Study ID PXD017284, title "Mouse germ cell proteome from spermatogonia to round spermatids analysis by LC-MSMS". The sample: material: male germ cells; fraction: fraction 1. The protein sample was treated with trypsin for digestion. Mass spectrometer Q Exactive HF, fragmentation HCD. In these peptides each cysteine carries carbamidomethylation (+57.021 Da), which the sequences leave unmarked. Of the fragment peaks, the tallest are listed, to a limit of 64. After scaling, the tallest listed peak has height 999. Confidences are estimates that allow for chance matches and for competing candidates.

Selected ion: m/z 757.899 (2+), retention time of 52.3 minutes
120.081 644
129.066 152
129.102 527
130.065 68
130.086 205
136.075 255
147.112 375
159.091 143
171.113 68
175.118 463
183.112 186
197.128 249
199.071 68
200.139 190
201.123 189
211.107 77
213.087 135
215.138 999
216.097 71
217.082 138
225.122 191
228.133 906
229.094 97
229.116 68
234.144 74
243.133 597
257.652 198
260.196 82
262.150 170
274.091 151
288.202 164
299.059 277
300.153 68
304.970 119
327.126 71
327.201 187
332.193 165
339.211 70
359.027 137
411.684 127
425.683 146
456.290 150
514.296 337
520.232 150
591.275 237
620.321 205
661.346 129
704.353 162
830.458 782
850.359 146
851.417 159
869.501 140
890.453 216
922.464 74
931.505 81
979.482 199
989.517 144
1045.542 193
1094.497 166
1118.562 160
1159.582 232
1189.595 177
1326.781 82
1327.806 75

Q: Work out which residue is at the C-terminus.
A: K = lysine.

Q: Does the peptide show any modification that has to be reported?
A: No reportable modification.

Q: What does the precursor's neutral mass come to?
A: Multiplying (m/z − 1.00728) by 2 gives a neutral mass of 1513.783 Da.

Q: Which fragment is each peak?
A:
- y1, 147.112
- y2, 260.196
- y6, 620.321
- y8, 830.458
- y9, 931.505
- y10, 1045.542
- y11, 1159.582
- b2, 243.133
- y1-H2O, 129.102
- y1-NH3, 130.086
- b2-H2O, 225.122
- a2, 215.138

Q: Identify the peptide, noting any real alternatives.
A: EIINNTPLGSSELK, 0.99

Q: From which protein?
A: IQ calmodulin-binding motif-containing protein 1 (Iqcb1, Q8BP00), residues 34 to 47.